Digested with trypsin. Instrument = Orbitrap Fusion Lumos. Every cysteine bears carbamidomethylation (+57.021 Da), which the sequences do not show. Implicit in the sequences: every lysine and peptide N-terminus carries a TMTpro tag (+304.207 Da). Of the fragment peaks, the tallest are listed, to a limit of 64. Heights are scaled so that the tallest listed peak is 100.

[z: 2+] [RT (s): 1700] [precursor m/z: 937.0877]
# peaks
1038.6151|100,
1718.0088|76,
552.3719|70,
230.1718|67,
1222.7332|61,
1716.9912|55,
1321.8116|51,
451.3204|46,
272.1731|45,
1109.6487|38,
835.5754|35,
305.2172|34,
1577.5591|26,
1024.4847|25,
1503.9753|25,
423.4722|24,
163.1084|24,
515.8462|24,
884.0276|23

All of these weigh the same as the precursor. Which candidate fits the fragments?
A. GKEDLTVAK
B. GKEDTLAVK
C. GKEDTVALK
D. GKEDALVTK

Pick D, GKEDALVTK.

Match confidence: confident
Fragment matches:
1038.6151 b4
552.3719 y2
1222.7332 b6
1321.8116 b7
451.3204 y1
1109.6487 b5
305.2172 tag ion